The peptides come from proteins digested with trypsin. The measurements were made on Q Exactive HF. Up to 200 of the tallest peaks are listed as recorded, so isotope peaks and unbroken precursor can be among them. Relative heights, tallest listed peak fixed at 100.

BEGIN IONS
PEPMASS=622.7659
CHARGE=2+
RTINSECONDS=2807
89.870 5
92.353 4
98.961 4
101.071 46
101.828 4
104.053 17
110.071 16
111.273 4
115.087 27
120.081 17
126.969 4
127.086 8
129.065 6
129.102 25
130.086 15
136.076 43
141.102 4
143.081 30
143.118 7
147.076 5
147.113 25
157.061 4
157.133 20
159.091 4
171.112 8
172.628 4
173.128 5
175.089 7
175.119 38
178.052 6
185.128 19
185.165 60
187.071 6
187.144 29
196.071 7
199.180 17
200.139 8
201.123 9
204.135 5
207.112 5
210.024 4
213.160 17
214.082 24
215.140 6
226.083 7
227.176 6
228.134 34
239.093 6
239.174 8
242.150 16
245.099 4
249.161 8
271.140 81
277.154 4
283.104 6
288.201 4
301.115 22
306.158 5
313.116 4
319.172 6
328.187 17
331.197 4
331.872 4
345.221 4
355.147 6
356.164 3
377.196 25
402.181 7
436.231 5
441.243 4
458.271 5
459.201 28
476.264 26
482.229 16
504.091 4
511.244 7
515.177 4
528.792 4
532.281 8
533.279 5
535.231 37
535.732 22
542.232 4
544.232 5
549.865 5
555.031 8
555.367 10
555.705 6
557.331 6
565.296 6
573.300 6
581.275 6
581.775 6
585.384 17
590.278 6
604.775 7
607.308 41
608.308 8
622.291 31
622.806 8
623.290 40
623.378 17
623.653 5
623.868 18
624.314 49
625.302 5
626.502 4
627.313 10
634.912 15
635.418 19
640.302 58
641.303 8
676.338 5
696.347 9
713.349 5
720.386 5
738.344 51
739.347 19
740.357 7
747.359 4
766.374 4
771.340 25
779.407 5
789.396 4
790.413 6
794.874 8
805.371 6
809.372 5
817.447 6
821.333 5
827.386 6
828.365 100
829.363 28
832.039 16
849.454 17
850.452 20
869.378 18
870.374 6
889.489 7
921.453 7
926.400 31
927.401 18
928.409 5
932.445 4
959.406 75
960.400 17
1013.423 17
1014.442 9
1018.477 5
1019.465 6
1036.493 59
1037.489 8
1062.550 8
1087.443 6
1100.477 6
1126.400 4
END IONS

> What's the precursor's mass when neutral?
It comes to 1243.517 Da, via (m/z − 1.00728) × 2.

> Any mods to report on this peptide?
No, none to report.

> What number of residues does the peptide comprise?
Residue count: 12.

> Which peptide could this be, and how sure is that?
GSSSGMMMVAMR
P(correct): 0.99
Next best: n/a

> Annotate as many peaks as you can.
104.053: immonium M
175.119: y1
214.082: b3-H2O
301.115: b4-H2O
306.158: y2
377.196: y3
476.264: y4
542.232: y10-NH3^2
590.278: y5-NH3
607.308: y5
608.308: y5+i
738.344: y6
739.347: y6+i
869.378: y7
870.374: y7+i
926.400: y8
927.401: y8+i
928.409: y8+2i
1013.423: y9
1100.477: y10

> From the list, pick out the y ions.
y1, y2, y3, y4, y5, y6, y7, y8, y9 and y10.

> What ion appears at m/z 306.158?
The peak at m/z 306.158 comes from y2, that is, the last 2 residues (MR), charge 1+.

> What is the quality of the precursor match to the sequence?
The expected m/z is 622.7664, making the error -0.7 ppm.

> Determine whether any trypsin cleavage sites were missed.
Zero.